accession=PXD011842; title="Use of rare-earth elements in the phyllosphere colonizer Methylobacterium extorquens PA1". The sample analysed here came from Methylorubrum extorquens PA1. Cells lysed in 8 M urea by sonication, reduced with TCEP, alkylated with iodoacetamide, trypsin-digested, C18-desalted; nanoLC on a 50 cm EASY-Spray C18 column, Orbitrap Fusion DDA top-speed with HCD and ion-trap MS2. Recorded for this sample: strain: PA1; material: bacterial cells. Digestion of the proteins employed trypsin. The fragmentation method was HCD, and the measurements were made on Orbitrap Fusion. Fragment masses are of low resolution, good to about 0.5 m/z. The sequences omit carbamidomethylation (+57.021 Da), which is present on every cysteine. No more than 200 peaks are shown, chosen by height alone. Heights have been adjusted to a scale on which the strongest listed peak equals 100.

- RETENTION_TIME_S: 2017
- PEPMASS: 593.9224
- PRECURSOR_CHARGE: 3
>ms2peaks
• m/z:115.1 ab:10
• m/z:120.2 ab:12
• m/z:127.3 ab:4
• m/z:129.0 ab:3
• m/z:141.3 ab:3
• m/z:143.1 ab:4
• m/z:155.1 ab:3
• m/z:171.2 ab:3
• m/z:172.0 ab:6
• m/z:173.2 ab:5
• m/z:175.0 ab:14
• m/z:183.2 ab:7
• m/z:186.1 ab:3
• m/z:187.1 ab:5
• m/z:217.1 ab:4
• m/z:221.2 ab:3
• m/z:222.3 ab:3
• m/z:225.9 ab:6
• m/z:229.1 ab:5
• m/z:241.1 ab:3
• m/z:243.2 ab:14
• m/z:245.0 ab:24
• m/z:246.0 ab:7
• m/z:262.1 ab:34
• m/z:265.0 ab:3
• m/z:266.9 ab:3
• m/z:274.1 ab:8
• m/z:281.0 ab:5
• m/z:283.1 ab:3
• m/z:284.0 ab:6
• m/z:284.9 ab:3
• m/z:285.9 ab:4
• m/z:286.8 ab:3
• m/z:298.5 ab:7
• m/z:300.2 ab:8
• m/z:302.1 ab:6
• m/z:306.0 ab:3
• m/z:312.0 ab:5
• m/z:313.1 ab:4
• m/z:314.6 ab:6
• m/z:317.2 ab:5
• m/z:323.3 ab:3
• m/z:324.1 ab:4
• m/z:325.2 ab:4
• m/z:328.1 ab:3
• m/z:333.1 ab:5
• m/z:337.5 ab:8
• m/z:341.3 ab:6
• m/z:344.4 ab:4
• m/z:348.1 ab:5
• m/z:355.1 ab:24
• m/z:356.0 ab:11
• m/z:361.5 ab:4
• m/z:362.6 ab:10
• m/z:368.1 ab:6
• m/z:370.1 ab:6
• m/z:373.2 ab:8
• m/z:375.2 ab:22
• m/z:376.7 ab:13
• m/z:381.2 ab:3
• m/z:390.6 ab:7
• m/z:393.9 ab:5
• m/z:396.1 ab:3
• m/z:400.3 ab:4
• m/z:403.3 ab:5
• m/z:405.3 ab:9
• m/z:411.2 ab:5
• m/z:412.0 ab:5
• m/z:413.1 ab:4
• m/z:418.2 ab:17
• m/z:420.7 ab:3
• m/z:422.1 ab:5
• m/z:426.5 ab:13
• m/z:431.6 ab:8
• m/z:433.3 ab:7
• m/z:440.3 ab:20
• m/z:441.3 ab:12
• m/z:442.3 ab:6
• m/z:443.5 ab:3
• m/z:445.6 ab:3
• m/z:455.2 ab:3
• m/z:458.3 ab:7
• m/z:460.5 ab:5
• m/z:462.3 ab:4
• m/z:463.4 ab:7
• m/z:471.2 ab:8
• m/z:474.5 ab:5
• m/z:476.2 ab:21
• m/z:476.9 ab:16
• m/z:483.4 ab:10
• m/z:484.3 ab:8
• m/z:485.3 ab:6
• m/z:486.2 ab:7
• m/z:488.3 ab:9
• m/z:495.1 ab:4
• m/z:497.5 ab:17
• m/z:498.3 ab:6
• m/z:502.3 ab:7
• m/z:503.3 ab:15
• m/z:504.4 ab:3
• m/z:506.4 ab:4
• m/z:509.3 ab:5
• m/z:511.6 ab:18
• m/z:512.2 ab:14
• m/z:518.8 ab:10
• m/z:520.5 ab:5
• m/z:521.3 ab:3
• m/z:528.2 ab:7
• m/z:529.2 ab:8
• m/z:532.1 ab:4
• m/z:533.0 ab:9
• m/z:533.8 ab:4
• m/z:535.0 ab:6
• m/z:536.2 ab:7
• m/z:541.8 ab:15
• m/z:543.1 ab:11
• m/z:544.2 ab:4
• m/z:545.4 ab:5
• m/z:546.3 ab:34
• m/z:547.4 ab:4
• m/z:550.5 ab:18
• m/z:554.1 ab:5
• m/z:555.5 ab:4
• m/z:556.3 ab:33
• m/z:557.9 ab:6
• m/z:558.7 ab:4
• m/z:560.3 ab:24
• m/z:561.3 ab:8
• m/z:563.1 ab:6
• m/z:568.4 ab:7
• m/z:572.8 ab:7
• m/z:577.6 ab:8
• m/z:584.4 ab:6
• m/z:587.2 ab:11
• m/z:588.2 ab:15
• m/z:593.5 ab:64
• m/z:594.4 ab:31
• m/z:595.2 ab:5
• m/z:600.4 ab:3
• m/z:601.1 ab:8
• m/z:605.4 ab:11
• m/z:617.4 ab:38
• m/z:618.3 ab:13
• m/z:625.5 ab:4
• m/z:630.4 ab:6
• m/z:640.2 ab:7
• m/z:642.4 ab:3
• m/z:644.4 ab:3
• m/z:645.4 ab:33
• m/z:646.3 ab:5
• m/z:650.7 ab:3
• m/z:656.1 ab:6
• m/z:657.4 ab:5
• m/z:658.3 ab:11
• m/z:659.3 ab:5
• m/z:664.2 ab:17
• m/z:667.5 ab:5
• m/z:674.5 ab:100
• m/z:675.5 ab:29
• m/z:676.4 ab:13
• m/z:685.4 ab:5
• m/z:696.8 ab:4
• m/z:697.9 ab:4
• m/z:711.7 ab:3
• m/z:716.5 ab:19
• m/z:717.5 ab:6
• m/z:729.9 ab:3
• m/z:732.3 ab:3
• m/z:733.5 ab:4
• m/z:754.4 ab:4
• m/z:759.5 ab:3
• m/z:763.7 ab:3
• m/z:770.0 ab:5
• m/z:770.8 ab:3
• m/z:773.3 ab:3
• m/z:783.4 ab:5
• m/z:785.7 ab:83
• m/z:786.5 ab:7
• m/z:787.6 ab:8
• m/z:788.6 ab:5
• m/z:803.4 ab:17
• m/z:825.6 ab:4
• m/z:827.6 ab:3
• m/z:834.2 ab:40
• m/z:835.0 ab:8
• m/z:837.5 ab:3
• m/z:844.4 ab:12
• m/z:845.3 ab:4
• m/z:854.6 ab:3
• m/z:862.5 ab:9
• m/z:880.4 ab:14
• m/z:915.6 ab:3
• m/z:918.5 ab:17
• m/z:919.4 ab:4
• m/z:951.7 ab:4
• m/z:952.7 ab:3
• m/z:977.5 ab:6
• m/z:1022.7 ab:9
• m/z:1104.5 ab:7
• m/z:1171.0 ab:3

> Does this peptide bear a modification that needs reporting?
No modification to report.

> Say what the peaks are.
175.0 y1 +R, 262.1 y2 +S, 375.2 y3 +I, 503.3 y4 +Q, 560.3 y5 +G, 617.4 y6 +G, 674.5 y7 +G, 803.4 y8 +E, 918.5 y9 +D, 1104.5 y11 +GE, 115.1 b2 +GG, 229.1 b4 +GG, 605.4 b8, 431.6 b11 2+ +AGE, 587.2 b8-H2O, 658.3 b9-H2O, 120.2 imm. F, 504.4 y4 isotope, 561.3 y5 isotope, 618.3 y6 isotope, 659.3 b9-H2O isotope, 675.5 y7 isotope, 919.4 y9 isotope

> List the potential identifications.
GGGGGGDFAGEDEGGGQISR
Est. probability: 0.99

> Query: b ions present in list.
b2, b4, b8 and b11.

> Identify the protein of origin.
Single-stranded DNA-binding protein (ssb, A0A2N9AS97), residues 118 to 137.

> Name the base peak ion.
Ion y7 is the peak at m/z 674.5: the last 7 residues (GGGQISR), charge 1+.

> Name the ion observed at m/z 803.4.
The peak at m/z 803.4 is the ion y8, which here means the last 8 residues (EGGGQISR), charge 1+.